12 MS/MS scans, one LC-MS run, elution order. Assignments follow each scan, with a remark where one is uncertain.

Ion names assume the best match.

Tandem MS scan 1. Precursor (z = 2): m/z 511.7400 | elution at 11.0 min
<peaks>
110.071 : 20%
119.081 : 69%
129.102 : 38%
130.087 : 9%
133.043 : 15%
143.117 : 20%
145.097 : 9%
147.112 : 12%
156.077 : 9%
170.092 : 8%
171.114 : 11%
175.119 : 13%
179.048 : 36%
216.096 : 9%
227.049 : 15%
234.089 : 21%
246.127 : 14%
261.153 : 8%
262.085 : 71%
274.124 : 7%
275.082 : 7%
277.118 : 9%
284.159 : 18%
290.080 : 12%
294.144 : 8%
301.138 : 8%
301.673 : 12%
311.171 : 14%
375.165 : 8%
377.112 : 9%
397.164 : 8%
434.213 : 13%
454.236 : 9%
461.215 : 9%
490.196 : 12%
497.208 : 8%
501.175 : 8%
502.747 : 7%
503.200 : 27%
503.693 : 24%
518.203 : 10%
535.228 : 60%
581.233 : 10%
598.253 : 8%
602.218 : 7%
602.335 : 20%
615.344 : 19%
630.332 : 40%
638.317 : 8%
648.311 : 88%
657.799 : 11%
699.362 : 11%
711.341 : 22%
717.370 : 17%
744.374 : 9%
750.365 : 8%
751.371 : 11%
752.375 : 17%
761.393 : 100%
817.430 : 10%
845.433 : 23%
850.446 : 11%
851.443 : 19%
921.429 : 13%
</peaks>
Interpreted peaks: 129.102 is y1-H2O; 130.087 is y1-NH3; 133.043 is imm(C(cam)); 147.112 is y1; 234.089 is a2; 261.153 is y2; 262.085 is b2; 375.165 is b3; 461.215 is y7^2+; 518.203 is y4-NH3; 535.228 is y4; 648.311 is y5; 744.374 is y6-NH3; 761.393 is y6; 921.429 is y7
Match: TC[Carbamidomethyl]IIC[Carbamidomethyl]NNK - 99%
Modified residues: carbamidomethylation on C2 and carbamidomethylation on C5
Calculated monoisotopic mass: 1021.4685 Da
Cleavages seen: 6 of 7
Taxon: Homo sapiens
Order not fixed by the main ion series: C5-N6

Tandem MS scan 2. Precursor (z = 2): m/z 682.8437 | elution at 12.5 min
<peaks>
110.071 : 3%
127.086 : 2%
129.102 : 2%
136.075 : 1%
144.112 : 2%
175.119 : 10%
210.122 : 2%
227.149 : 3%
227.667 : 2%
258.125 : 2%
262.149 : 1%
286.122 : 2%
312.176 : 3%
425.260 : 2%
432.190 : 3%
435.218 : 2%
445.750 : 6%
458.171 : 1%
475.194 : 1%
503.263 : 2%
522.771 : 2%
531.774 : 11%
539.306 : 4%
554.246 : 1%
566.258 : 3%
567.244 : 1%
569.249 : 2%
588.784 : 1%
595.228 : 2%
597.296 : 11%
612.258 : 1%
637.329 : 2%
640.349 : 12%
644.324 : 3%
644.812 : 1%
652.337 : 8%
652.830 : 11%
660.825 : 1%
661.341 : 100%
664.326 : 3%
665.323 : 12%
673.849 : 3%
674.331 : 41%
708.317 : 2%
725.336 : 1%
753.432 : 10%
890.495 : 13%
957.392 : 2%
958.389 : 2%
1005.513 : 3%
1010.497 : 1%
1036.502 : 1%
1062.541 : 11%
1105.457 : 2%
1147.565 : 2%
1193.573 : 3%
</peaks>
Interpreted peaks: 110.071 is imm(H); 144.112 is a1; 175.119 is y1; 286.122 is b2-NH3; 312.176 is y2; 425.260 is y3; 445.750 is y7^2+; 458.171 is b4-NH3; 475.194 is b4; 503.263 is y8^2+; 522.771 is y9-H2O^2+; 531.774 is y9^2+; 539.306 is y4; 588.784 is y10-NH3^2+; 595.228 is b5-NH3; 597.296 is y10^2+; 612.258 is b5; 640.349 is y5; 674.331 is precursor-NH3^2+; 708.317 is b6-NH3; 725.336 is b6; 753.432 is y6; 890.495 is y7; 1005.513 is y8; 1062.541 is y9; 1193.573 is y10
Match: K[Carbamyl]MGDHLTNLHR - 75%; alternatively [Carbamyl]-KMGDHLTNLHR - 15%
Too few site-determining ions to place the modification firmly.
Taxon: Homo sapiens

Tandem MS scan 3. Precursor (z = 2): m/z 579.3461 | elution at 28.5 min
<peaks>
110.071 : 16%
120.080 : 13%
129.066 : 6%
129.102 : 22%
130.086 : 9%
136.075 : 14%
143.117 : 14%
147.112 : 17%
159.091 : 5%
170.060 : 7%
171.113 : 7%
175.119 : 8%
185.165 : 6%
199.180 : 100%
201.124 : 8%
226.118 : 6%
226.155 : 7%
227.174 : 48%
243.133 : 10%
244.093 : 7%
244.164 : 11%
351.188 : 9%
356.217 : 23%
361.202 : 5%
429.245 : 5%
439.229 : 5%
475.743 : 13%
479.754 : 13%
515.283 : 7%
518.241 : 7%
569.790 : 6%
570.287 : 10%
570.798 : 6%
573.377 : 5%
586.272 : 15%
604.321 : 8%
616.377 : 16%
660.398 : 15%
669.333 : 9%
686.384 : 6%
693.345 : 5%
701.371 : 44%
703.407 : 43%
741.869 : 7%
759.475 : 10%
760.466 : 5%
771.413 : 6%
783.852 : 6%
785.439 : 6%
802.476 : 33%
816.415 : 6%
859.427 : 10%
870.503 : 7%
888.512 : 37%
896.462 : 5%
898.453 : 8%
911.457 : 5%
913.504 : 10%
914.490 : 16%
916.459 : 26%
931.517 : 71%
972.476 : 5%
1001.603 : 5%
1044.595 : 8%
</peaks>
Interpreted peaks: 129.102 is y1-H2O; 130.086 is y1-NH3; 147.112 is y1; 199.180 is a2; 227.174 is b2; 243.133 is IE internal; 356.217 is b3; 616.377 is y5; 686.384 is y6-NH3; 703.407 is y6; 802.476 is y7; 913.504 is y8-H2O; 914.490 is y8-NH3; 931.517 is y8; 1044.595 is y9
Match: IIEVSGQK[Carbamyl]IK - 90%
Modified residues: carbamylation on K8
Calculated monoisotopic mass: 1156.6816 Da
Cleavages seen: 6 of 9
Taxon: Homo sapiens
Order not fixed by the main ion series: G6-I9

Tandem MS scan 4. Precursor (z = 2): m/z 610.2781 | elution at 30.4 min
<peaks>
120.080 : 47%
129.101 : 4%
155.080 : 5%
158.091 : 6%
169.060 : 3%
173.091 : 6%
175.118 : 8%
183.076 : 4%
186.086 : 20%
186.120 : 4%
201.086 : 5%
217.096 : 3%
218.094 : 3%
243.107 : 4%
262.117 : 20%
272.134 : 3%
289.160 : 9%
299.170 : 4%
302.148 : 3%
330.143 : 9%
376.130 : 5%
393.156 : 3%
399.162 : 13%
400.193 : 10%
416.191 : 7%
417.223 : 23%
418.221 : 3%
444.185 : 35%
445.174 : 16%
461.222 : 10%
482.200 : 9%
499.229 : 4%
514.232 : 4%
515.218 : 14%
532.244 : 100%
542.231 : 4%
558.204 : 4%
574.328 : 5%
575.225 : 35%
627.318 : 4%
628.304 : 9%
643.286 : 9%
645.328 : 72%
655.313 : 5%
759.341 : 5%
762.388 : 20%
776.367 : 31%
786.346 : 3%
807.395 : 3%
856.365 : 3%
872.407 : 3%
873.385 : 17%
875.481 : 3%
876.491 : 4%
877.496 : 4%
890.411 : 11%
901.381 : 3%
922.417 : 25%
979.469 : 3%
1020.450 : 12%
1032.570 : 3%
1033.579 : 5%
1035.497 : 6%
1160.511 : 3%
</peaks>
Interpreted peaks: 120.080 is imm(F); 155.080 is a2; 158.091 is y1-NH3; 175.118 is y1; 183.076 is b2; 243.107 is QN internal; 262.117 is FN internal; 272.134 is y2-NH3; 289.160 is y2; 302.148 is a3; 330.143 is b3; 393.156 is FNM internal; 400.193 is y3-NH3; 416.191 is a4; 444.185 is b4; 514.232 is y4-H2O; 515.218 is y4-NH3; 532.244 is y4; 558.204 is b5-NH3; 575.225 is b5; 627.318 is y5-H2O; 628.304 is y5-NH3; 645.328 is y5; 759.341 is y6-NH3; 776.367 is y6; 872.407 is y7-H2O; 873.385 is y7-NH3; 890.411 is y7; 1020.450 is y8-NH3
Match: [Glu->pyro-Glu]-EAFNMIDQNR - 75%

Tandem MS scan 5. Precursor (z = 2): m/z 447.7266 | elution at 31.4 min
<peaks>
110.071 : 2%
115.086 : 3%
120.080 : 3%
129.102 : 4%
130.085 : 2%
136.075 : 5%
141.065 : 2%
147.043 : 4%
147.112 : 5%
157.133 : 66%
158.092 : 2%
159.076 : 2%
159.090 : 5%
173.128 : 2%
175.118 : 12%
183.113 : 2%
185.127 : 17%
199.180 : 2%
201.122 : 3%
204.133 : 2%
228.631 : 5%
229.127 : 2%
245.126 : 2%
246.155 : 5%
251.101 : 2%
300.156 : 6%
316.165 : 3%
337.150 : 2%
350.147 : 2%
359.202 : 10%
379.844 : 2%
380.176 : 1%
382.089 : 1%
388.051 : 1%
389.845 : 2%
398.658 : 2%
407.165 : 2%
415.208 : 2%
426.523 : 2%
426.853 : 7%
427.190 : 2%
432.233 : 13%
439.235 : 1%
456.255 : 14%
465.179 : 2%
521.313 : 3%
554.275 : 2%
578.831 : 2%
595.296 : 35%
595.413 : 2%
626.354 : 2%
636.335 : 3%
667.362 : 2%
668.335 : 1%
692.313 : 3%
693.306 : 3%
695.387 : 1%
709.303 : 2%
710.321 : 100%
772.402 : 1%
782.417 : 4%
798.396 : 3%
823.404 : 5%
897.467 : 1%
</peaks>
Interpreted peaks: 136.075 is imm(Y); 157.133 is a2; 158.092 is y1-NH3; 159.090 is imm(W); 175.118 is y1; 185.127 is b2; 229.127 is y2-NH3; 246.155 is y2; 300.156 is b3; 350.147 is YW internal; 415.208 is y3-NH3; 432.233 is y3; 595.296 is y4; 692.313 is y5-H2O; 710.321 is y5; 823.404 is y6
Match: ALDYWAR - 99%
Modified residues: none
Calculated monoisotopic mass: 893.4396 Da
Cleavages seen: 6 of 6
Taxon: Homo sapiens
Order not fixed by the main ion series: none

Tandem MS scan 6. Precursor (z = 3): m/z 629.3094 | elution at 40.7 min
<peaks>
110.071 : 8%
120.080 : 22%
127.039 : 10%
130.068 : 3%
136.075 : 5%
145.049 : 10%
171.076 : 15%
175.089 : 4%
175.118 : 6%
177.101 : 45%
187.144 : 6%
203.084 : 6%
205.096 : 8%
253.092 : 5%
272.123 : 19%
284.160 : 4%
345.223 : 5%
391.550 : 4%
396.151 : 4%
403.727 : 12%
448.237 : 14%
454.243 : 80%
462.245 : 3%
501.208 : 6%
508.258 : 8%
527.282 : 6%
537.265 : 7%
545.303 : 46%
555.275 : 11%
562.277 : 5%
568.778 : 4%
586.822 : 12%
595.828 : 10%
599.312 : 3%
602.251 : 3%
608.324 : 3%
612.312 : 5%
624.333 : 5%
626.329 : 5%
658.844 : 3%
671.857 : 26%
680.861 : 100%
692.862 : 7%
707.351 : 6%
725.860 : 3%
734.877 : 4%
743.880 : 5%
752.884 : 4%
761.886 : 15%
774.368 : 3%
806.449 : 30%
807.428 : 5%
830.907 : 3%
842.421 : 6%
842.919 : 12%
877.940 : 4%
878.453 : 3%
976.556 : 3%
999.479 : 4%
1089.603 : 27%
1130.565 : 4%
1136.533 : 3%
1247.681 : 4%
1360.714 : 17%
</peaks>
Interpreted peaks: 110.071 is imm(H); 136.075 is imm(Y); 175.089 is a2; 175.118 is y1; 203.084 is b2; 545.303 is y5; 568.778 is y10^2+; 842.421 is y15^2+; 842.919 is y15^2+ isotope; 877.940 is y16^2+; 999.479 is y9; 1136.533 is y10
Match: MAASIYLHDQNPDAALR - 45%

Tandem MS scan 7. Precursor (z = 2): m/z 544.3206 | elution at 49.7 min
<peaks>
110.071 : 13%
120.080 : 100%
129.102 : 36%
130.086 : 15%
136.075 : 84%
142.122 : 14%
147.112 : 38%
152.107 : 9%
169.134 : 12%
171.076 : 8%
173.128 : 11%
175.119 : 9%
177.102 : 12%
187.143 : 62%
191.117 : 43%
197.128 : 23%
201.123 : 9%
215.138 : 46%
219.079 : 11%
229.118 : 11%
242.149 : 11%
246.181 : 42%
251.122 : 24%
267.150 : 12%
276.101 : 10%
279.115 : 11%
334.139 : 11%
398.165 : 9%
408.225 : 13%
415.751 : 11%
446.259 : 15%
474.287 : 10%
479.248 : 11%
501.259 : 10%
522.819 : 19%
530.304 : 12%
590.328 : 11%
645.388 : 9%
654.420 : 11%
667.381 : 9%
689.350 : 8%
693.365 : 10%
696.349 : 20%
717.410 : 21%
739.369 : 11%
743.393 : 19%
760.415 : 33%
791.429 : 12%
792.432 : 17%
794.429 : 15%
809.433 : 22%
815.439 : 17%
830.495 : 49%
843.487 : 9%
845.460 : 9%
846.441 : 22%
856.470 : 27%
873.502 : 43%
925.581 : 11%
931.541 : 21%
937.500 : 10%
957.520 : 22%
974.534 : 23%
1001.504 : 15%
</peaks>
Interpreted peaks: 129.102 is y1-H2O; 130.086 is y1-NH3; 147.112 is y1; 187.143 is a2; 197.128 is b2-H2O; 215.138 is b2; 246.181 is y2; 474.287 is y4; 645.388 is y5; 743.393 is y6-NH3; 760.415 is y6; 856.470 is y7-NH3; 873.502 is y7; 957.520 is y8-NH3; 974.534 is y8
Match: LTLDK[Carbamyl]LDVK - 90%
Modified residues: carbamylation on K5
Calculated monoisotopic mass: 1086.6285 Da
Cleavages seen: 7 of 8
Taxon: Homo sapiens
Order not fixed by the main ion series: L6-D7

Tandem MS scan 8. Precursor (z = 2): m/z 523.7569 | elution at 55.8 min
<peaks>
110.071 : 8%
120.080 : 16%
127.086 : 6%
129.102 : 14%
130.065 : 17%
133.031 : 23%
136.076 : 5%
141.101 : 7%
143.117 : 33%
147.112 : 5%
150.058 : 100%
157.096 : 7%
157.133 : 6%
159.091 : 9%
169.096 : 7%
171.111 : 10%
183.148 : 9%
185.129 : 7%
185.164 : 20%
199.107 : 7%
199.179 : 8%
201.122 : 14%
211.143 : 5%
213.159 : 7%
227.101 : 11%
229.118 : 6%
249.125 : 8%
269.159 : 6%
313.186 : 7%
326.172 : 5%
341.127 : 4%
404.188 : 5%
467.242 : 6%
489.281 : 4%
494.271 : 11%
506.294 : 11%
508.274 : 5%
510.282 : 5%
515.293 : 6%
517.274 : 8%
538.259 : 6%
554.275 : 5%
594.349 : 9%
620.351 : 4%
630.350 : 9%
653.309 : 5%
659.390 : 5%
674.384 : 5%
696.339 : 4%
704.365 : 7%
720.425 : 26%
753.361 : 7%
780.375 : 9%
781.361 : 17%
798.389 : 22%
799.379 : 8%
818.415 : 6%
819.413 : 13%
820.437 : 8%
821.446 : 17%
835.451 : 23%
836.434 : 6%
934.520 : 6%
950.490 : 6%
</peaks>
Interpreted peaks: 150.058 is y1; 157.133 is a2; 159.091 is imm(W); 185.129 is b2; 249.125 is y2; 313.186 is b3; 538.259 is b6-NH3; 780.375 is b8-H2O; 781.361 is b8-NH3; 798.389 is b8
Match: LAQANGWGVM - 60%

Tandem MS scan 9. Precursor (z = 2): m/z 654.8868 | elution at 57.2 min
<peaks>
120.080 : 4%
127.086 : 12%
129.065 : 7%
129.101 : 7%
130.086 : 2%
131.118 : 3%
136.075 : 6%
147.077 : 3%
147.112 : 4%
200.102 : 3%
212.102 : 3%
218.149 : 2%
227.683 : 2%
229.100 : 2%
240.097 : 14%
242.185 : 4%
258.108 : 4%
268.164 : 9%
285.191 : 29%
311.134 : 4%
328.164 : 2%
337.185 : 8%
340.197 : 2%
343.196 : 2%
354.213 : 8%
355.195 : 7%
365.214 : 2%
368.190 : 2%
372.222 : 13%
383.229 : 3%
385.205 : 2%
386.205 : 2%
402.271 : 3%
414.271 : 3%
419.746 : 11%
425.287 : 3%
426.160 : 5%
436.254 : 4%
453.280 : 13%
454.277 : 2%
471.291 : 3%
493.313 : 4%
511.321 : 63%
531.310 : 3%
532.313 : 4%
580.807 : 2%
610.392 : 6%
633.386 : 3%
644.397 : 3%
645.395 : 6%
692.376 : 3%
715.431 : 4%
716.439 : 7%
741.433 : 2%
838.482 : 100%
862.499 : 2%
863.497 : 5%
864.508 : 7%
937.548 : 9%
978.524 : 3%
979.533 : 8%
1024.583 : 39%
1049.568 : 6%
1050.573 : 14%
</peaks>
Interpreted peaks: 129.101 is y1-H2O; 130.086 is y1-NH3; 147.112 is y1; 229.100 is PM internal; 242.185 is y2-H2O; 268.164 is b2-NH3; 285.191 is b2; 354.213 is b3-H2O; 355.195 is b3-NH3; 365.214 is PPGI internal; 372.222 is b3; 414.271 is y4; 419.746 is y8^2+; 453.280 is b4-H2O; 471.291 is b4; 511.321 is y5; 610.392 is y6; 741.433 is y7; 838.482 is y8; 937.548 is y9; 1024.583 is y10; 1049.568 is b10
Match: LK[Carbamyl]SVPMVPPGIK - 90%
Modified residues: carbamylation on K2
Calculated monoisotopic mass: 1307.7635 Da
Cleavages seen: 9 of 11
Taxon: Homo sapiens
Order not fixed by the main ion series: L1-K2, P9-G10

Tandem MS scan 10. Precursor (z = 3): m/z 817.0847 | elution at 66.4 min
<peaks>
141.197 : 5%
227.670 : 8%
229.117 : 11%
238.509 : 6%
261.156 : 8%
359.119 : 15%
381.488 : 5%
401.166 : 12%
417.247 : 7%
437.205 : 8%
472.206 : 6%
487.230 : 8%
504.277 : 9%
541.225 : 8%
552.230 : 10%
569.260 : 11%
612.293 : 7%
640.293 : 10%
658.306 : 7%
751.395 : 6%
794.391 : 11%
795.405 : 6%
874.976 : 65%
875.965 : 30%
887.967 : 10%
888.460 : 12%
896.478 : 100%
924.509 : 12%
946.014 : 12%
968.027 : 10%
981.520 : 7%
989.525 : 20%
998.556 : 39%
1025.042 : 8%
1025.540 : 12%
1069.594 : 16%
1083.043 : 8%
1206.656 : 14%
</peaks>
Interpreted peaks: 229.117 is DL internal; 261.156 is y3; 401.166 is b4; 417.247 is y5; 472.206 is b5; 487.230 is PSMK[Carbamyl] internal; 504.277 is y6; 541.225 is b6-H2O; 640.293 is b7-H2O; 658.306 is b7; 794.391 is b16-H2O^2+; 887.967 is y18-NH3^2+; 896.478 is y18^2+; 946.014 is y19^2+; 981.520 is y11-NH3; 989.525 is y20^2+; 998.556 is y11; 1025.042 is y21^2+; 1025.540 is y21^2+ isotope; 1069.594 is y12; 1206.656 is y13
Match: GDLDASVPSMK[Carbamyl]VHAPGLNLSGVGGK - 35%

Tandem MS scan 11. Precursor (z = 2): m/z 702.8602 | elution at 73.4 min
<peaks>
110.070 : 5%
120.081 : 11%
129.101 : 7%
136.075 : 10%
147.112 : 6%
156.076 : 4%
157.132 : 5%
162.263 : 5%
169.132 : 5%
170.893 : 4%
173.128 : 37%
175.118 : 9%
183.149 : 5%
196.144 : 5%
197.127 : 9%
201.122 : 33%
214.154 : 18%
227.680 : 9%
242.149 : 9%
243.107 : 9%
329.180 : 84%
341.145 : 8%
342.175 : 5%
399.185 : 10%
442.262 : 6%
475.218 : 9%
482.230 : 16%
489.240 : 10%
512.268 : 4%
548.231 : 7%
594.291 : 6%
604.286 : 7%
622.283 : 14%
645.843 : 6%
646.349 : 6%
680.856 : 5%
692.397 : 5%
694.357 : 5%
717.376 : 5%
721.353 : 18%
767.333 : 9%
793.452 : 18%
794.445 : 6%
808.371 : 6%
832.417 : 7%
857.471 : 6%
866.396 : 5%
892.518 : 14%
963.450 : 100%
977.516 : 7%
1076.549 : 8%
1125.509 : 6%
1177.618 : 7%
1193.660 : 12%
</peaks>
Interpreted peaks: 110.070 is imm(H); 120.081 is imm(F); 136.075 is imm(Y); 156.076 is y1; 169.132 is PV-CO internal; 173.128 is a2; 197.127 is PV internal; 201.122 is b2; 214.154 is QI-CO internal; 242.149 is QI internal; 243.107 is y2; 329.180 is b3; 342.175 is y3; 442.262 is b4; 475.218 is PVYD internal; 482.230 is y8^2+; 489.240 is y4; 594.291 is y10-NH3^2+; 622.283 is PVYDF internal; 721.353 is PVYDFV internal; 767.333 is y6; 866.396 is y7; 963.450 is y8
Match: TVQIPVYDFVSH - 99%
Modified residues: none
Calculated monoisotopic mass: 1403.7085 Da
Cleavages seen: 9 of 11
Taxon: Homo sapiens
Order not fixed by the main ion series: T1-V2, Y7-D8

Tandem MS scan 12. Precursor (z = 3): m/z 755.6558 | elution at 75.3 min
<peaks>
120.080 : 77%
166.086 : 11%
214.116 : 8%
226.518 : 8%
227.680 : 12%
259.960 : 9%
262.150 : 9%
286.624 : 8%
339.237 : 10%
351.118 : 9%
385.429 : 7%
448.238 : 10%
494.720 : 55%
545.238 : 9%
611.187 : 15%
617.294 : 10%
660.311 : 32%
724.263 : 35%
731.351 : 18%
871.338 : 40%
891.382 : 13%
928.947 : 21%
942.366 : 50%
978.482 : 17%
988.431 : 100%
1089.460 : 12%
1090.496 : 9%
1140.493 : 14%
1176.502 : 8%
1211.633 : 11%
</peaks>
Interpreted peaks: 120.080 is imm(F); 448.238 is y3; 494.720 is y8^2+; 545.238 is y9^2+; 611.187 is b6; 660.311 is y5; 724.263 is b7; 731.351 is y6; 871.338 is b8; 891.382 is y7; 942.366 is b9; 988.431 is y8; 1089.460 is b10; 1176.502 is y10
Match: C[Pyro-carbamidomethyl]HSGEGLFAFSTPC[Carbamidomethyl]APDLC[Carbamidomethyl]R - 70%

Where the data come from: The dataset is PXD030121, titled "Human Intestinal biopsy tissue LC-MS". Derived from Homo sapiens. Experimental condition: material: colon biopsy tissue; clinical group: severe ulcerative colitis; treatment: none (no infliximab history). Digestion: trypsin. Acquired on Orbitrap Exploris 480 with HCD.